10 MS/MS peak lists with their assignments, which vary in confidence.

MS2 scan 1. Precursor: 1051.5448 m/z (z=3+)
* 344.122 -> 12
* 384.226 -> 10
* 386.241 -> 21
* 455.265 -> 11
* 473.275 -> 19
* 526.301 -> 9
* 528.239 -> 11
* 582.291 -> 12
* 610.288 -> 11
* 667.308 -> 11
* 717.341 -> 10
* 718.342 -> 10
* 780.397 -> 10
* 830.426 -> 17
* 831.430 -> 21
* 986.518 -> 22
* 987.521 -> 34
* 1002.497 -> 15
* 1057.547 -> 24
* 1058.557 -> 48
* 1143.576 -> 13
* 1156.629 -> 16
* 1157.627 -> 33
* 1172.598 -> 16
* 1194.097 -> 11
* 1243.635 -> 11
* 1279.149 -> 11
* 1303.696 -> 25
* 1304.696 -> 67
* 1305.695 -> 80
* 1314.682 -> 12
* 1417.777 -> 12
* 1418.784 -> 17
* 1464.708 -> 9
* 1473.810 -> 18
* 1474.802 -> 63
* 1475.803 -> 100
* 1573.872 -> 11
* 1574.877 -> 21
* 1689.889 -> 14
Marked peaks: nothing assigned
Candidate: unknown

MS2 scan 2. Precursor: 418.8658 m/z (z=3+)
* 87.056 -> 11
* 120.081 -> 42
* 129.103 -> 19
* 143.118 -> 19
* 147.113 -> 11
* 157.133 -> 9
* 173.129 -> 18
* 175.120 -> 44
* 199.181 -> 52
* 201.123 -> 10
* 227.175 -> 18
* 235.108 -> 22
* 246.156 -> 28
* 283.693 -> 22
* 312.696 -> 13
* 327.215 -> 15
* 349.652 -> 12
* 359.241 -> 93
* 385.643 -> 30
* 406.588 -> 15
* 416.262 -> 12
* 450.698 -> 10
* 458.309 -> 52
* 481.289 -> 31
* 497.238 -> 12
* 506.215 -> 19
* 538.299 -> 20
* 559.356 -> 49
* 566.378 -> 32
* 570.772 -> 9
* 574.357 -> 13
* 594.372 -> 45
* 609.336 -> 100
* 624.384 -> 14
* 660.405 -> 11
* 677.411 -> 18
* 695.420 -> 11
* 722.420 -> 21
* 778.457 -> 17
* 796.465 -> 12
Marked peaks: 147.11 y1+, 497.24 y9++, 570.77 y10++, 129.10 y1-H2O+, 87.06 a1+, 120.08 F immonium
Candidate: NFGIGQDIQPK with a potassium ion in place of a proton (+37.956 Da); the site is not settled
Conf.: very low, 30%
Alternative assignments: NEPQNPGANSAR (very low, 15%)
The fragments do not clearly separate these candidates.

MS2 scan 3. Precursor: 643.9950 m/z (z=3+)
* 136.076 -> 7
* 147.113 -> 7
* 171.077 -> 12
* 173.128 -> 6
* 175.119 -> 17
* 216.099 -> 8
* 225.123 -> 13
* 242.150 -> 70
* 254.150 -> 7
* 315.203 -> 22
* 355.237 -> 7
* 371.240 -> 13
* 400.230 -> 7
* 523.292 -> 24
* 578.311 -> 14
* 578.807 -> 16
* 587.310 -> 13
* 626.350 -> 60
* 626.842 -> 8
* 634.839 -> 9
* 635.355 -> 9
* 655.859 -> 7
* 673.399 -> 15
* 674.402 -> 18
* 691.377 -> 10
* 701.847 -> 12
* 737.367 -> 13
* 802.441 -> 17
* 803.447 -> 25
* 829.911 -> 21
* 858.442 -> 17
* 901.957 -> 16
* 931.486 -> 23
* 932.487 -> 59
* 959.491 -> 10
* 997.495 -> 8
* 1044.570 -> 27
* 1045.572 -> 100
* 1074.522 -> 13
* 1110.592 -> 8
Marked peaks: 175.12 y1+, 400.23 y3+, 959.49 y9+, 1074.52 y10+, 701.85 y13++, 737.37 y14++, 829.91 y16++, 578.81 b12++, 254.15 b3-H2O+
Candidate: ASLGQASIQN(deam)GKDSTAPQR
Conf.: high, 90%
Error: +4.1 ppm; Backbone bonds with an ion: 8 of 18

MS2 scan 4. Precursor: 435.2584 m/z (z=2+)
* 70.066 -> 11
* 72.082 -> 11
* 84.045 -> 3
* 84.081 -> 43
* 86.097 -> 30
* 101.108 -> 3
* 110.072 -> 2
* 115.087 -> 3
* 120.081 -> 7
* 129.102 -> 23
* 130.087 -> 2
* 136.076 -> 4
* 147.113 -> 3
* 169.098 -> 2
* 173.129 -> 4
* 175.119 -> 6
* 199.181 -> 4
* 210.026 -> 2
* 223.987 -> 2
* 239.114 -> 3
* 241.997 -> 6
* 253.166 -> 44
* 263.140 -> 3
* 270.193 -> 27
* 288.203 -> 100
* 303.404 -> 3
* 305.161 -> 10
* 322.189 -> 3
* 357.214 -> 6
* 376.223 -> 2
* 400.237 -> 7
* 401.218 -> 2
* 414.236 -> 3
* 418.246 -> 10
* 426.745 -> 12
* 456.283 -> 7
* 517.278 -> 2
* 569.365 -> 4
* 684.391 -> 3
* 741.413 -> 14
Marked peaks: 147.11 y1+, 357.21 y3+, 456.28 y4+, 569.37 y5+, 684.39 y6+, 741.41 y7+, 414.24 b4+, 129.10 y1-H2O+, 130.09 y1-NH3+, 169.10 b2-NH3+, 101.11 a1+, 426.75 precursor-NH3++, 72.08 V immonium, 84.08 K-NH3 immonium, 86.10 L/I immonium
Candidate: KGDIVD(-h2o)IK
Conf.: moderate, 70%

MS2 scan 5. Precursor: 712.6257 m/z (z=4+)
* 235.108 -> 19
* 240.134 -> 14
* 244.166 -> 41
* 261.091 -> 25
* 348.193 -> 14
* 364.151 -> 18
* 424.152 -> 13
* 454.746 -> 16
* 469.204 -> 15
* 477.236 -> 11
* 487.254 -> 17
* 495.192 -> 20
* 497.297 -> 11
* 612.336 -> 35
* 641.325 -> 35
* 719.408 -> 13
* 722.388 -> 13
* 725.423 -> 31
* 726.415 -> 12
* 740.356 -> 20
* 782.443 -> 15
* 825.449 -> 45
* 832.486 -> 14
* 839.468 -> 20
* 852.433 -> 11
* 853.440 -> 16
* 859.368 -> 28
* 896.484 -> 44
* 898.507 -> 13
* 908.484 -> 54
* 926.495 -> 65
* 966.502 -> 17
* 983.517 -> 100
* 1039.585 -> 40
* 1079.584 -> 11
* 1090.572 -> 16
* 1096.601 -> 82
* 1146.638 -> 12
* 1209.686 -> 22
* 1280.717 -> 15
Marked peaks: nothing assigned
Candidate: not identified

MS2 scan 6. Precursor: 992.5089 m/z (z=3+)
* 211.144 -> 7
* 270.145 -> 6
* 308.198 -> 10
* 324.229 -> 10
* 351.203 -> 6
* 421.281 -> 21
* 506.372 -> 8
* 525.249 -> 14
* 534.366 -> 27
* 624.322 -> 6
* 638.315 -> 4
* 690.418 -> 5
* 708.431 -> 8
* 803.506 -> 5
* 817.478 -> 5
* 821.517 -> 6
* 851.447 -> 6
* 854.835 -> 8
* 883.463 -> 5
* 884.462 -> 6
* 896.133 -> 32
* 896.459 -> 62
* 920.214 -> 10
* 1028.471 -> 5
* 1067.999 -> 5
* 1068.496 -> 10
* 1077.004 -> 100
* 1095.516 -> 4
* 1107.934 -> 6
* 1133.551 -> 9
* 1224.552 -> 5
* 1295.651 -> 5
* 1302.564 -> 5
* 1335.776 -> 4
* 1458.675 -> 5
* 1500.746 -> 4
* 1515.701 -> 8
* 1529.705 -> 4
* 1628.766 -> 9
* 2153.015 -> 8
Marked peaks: 351.20 y3+, 525.25 y4+, 624.32 y5+, 851.45 y7+, 1095.52 y9+, 1224.55 y10+, 1458.68 y12+, 1515.70 y13+, 1628.77 y14+, 1028.47 y18++, 2153.02 y19+, 1077.00 y19++, 1133.55 y20++, 708.43 b7+, 821.52 b8+, 1068.00 y19-H2O++, 1068.50 y19-NH3++, 270.15 b3-H2O+, 690.42 b7-H2O+, 803.51 b8-H2O+, 211.14 internal-LP, 308.20 internal-LPP, 324.23 internal-PLL, 421.28 internal-LPPL, 534.37 internal-PPLLI, 638.32 internal-PPSENL
Candidate: SSLPPLLIPPSENLGPHEEDQVVC(pam)GFK at M+2
Conf.: high, 90%
Backbone bonds with an ion: 12 of 26

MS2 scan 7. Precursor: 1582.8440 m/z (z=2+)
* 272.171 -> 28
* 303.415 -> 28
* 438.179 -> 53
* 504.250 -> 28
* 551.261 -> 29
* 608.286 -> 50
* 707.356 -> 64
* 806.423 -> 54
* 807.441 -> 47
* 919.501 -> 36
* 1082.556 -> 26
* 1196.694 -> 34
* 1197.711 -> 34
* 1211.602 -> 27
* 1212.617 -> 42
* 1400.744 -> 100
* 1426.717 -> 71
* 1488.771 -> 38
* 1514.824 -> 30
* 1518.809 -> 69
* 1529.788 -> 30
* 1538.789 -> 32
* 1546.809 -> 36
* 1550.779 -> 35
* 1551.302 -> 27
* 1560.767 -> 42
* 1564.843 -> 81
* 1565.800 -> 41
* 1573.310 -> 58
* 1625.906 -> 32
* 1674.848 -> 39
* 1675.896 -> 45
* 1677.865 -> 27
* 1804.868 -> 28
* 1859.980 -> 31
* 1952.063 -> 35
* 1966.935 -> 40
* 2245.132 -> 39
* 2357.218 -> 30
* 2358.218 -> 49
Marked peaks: 272.17 y2+, 1400.74 y13+, 1675.90 b17+, 1573.31 precursor-NH3++
Candidate: MAAVSKASGRFGLLQGTSAETSGGLLIC(pam)LPR at M+2
Conf.: very low, 35%

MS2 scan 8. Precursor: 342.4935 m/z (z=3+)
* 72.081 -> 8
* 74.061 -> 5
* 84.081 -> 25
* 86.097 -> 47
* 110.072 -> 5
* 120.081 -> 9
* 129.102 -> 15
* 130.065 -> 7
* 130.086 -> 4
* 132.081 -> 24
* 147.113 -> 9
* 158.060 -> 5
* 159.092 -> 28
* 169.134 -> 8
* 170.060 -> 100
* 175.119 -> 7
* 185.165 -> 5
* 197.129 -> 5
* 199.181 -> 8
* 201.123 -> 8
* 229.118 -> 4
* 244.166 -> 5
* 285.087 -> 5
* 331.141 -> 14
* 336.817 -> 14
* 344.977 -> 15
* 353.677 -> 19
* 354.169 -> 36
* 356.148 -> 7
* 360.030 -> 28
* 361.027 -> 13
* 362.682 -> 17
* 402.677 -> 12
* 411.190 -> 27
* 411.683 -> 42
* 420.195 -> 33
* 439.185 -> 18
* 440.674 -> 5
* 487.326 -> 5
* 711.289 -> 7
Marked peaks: 147.11 y1+, 74.06 y1++, 244.17 y2+, 362.68 y6++, 420.20 y7++, 129.10 y1-H2O+, 130.09 y1-NH3+, 353.68 y6-H2O++, 354.17 y6-NH3++, 411.19 y7-H2O++, 411.68 y7-NH3++, 336.82 precursor-NH3+++, 201.12 internal-LS, 229.12 internal-DL, 84.08 K-NH3 immonium, 86.10 L/I immonium, 159.09 W immonium
Candidate: WDLSELPK and a calcium ion in place of two protons (+37.947 Da), position not fixed by the fragments
Conf.: high, 90%

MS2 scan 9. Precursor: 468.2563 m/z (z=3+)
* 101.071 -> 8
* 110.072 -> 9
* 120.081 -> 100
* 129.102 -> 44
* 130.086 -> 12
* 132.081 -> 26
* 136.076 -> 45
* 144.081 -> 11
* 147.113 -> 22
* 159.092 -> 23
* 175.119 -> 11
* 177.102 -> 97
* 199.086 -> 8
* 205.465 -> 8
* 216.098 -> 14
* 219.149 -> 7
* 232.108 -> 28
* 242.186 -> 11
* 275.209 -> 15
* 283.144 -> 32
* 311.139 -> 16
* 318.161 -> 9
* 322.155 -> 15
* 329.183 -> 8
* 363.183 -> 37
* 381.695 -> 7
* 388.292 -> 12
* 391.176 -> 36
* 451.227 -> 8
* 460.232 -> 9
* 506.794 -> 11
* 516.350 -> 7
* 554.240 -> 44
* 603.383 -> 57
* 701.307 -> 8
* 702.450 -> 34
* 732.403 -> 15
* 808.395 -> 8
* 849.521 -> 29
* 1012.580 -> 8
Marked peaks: 147.11 y1+, 275.21 y2+, 388.29 y3+, 516.35 y4+, 603.38 y5+, 702.45 y6+, 849.52 y7+, 1012.58 y8+, 506.79 y8++, 391.18 b2+, 554.24 b3+, 701.31 b4+, 129.10 y1-H2O+, 130.09 y1-NH3+, 177.10 a1+, 363.18 a2+, 216.10 internal-SQ, 242.19 internal-LK, 283.14 internal-YF-CO, 311.14 internal-YF, 329.18 internal-SQL, 101.07 Q immonium, 120.08 F immonium, 136.08 Y immonium, 159.09 W immonium
Candidate: (cam)-FWYFVSQLKK
Conf.: moderate, 75%

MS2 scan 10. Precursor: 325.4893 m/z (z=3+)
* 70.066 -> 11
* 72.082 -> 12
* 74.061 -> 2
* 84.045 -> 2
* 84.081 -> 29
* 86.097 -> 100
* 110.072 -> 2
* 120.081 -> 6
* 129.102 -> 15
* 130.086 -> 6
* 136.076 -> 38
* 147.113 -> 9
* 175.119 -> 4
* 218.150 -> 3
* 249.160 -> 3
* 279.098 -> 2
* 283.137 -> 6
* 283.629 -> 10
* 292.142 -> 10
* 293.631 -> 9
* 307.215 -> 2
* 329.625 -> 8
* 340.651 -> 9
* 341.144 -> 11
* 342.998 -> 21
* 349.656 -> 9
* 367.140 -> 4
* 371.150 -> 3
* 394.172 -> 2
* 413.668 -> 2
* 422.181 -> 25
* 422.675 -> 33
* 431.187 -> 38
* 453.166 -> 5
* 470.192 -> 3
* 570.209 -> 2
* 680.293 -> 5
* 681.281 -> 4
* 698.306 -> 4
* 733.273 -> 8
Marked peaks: 147.11 y1+, 74.06 y1++, 218.15 y2+, 470.19 y4+, 292.14 y5++, 698.31 y6+, 349.66 y6++, 431.19 y7++, 129.10 y1-H2O+, 130.09 y1-NH3+, 453.17 y4-NH3+, 283.14 y5-H2O++, 283.63 y5-NH3++, 680.29 y6-H2O+, 681.28 y6-NH3+, 340.65 y6-H2O++, 341.14 y6-NH3++, 422.18 y7-H2O++, 422.68 y7-NH3++, 249.16 a2+, 279.10 internal-YD, 72.08 V immonium, 84.08 K-NH3 immonium, 86.10 L/I immonium, 136.08 Y immonium
Candidate: LYDIDVAK + a calcium ion in place of two protons (+37.947 Da) (site open)
Conf.: high, 90%

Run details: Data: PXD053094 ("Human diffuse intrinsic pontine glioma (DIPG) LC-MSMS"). Derived from Homo sapiens. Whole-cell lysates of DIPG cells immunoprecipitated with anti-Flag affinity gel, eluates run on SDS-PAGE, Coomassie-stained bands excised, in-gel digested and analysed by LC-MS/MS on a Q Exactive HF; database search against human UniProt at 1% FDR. The sample: material: anti-Flag immunoprecipitate from whole-cell lysate; extract: Flag affinity pull-down, SDS-PAGE gel bands. Protease: trypsin. Acquisition details: instrument Q Exactive HF, fragmentation HCD.